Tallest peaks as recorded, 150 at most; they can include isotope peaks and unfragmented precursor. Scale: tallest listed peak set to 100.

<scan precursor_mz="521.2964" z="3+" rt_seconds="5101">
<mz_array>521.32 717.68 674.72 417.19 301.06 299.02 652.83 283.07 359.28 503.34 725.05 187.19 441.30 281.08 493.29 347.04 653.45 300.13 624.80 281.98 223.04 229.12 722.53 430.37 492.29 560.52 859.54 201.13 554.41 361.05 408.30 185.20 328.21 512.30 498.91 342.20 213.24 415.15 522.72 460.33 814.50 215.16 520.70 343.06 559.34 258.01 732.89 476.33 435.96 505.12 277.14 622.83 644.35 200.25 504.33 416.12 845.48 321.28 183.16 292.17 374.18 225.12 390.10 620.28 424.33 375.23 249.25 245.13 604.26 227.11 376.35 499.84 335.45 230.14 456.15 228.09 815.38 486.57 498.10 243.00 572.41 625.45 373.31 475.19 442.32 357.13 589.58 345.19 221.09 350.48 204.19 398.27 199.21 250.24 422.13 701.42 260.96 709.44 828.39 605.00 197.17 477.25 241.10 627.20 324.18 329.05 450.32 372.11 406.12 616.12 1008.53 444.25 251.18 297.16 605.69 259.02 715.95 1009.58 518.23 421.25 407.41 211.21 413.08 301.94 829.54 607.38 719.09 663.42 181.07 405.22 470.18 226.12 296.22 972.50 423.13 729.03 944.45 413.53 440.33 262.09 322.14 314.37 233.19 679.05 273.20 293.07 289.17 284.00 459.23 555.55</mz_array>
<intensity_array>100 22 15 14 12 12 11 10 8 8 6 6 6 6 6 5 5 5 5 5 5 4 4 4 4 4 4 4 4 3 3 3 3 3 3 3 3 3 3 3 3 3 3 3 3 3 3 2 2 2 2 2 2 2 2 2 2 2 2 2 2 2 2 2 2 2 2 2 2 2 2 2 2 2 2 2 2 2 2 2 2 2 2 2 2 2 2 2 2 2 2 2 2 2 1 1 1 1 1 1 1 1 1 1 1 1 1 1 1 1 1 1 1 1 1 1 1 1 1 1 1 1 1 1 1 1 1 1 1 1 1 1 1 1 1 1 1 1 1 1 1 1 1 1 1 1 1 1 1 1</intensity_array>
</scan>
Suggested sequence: IVDIIYQPQAVFR
How sure: 0.99
Intensity explained: 13% | Bonds covered: 7 of 12 | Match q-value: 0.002 | Protein: Notchless protein homolog 1 (Nle1, Q8VEJ4) | Position in protein: 87-99 | Organism: Mus musculus | Measured neutral mass: 1560.867 Da | Order not shown by the fragments: Y6-P8, A10-R13
Annotation: 492.29 -> y4, 620.28 -> y5, 505.12 -> y8++, 725.05 -> y12++, 213.24 -> b2, 328.21 -> b3, 441.30 -> b4, 554.41 -> b5, 185.20 -> a2, 359.28 -> y6++ or b6++, 717.68 -> b6 or y6, 442.32 -> b4 isotope, 555.55 -> b5 isotope

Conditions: Species of origin: Mus musculus. Sample conditions: material: oncogene-expressing (E1A, HRas G12V) mouse embryonic fibroblasts; genotype: Rnf144b knockdown (shRNA); medium: DMEM with 10% FBS. Digestion of the proteins employed trypsin. Acquisition details: instrument Orbitrap Eclipse, fragmentation HCD. Fragment masses are of low resolution, good to about 0.5 m/z.